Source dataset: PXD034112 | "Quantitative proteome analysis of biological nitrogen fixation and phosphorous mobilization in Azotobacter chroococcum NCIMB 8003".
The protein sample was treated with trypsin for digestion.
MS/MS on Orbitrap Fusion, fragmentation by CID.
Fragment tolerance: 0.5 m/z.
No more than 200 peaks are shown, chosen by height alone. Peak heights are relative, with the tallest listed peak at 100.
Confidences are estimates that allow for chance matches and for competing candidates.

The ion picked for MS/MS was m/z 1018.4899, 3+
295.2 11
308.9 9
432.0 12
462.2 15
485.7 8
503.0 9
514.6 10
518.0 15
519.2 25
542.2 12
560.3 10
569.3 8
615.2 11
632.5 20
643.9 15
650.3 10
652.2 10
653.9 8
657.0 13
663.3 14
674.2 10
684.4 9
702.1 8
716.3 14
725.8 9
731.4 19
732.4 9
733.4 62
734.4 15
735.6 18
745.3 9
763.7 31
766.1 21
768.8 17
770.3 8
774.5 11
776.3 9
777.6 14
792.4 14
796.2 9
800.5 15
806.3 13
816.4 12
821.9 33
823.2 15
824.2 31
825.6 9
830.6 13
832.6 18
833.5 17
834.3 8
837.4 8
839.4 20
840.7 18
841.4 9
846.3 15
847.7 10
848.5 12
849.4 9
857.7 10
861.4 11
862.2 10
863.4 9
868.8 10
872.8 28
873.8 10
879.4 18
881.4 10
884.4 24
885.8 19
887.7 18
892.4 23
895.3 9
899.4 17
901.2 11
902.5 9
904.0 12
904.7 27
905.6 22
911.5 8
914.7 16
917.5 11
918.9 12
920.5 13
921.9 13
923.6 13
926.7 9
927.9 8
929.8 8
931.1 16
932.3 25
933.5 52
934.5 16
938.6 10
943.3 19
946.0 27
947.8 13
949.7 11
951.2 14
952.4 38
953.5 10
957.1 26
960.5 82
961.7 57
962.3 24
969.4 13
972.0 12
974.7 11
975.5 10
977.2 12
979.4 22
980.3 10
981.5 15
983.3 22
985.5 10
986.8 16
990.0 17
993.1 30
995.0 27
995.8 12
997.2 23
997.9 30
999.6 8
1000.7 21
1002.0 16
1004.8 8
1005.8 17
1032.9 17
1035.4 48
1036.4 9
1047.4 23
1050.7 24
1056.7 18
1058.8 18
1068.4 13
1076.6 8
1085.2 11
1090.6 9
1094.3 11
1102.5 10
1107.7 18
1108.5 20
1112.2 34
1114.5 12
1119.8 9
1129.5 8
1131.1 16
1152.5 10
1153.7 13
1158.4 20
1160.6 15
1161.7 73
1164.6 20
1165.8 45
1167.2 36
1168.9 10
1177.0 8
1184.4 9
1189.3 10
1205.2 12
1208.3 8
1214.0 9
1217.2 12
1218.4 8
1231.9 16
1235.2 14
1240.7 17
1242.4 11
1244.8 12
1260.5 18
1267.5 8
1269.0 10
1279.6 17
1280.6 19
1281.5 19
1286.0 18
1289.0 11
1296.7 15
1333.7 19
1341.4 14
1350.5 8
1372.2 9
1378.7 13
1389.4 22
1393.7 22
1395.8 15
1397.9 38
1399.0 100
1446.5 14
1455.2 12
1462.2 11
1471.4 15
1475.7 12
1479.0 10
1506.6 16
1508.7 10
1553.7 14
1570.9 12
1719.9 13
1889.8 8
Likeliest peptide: VC(cam)PQDRLC(cam)EGAC(cam)TLNDGFGAVTIGSVEK
P(correct): 99%
Modified residues: carbamidomethylation on C2, carbamidomethylation on C8 and carbamidomethylation on C12
Monoisotopic mass: 3052.4052 Da
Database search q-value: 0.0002
Residues the ladder does not order: V1-C2, P3-E9, G10-C12, T13-L14, G19-A20, S25-K28
Fragment matches:
| m/z | ion |
|---|---|
| 462.2 | y4 |
| 519.2 | y5 |
| 632.5 | y6 |
| 733.4 | y7 |
| 832.6 | y8 |
| 960.5 | y10 |
| 1107.7 | y11 |
| 1164.6 | y12 |
| 1279.6 | y13 |
| 1393.7 | y14 |
| 1397.9 | y26(2+) |
| 1158.4 | b9 |
| 1446.5 | b12 |
| 1889.8 | b16 |
| 1296.7 | b24(2+) |
| 821.9 | b14-18(2+) |
| 734.4 | y7 M+1 |
| 961.7 | y10 M+1 |